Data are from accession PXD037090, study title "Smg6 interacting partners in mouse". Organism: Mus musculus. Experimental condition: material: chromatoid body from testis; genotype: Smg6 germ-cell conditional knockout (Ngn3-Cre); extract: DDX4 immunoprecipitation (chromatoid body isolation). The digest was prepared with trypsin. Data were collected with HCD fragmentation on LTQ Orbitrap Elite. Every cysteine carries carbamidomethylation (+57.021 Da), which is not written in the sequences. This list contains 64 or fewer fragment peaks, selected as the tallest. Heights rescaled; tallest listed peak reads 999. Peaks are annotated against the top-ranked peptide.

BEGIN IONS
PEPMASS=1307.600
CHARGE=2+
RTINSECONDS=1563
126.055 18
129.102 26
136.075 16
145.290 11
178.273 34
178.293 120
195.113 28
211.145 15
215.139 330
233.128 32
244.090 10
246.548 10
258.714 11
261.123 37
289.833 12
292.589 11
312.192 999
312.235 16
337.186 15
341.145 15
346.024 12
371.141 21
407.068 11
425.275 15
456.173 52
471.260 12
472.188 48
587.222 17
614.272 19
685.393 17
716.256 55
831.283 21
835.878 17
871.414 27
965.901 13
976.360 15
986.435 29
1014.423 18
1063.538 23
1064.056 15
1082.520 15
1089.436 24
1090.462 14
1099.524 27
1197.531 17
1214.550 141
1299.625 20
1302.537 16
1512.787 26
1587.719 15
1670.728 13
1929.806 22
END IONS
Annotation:
mz,ion
215.139,y2
312.192,y3
425.275,y4
685.393,y6
871.414,b7
986.435,b8
1099.524,b9
1214.550,b10
1929.806,b16
1197.531,b10-NH3
195.113,internal-PP
211.145,internal-LP
233.128,internal-PY-CO
244.090,internal-QD
261.123,internal-PY
341.145,internal-PDQ
456.173,internal-DPDQ
471.260,internal-PYLP
716.256,internal-PDQDME
136.075,imm Y
Candidates, best first:
- LKEEQDQDLDPDQDMEPYLPPV (90%)
Matched intensity: 74%
Bond coverage: 8 of 21
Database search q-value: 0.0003
Protein: Leucine-rich repeat-containing protein 23 (Lrrc23, O35125)
Taxon: Mus musculus
Stretches of unproven order: L1-Q7, P11-E16, P17-Y18, P21-V22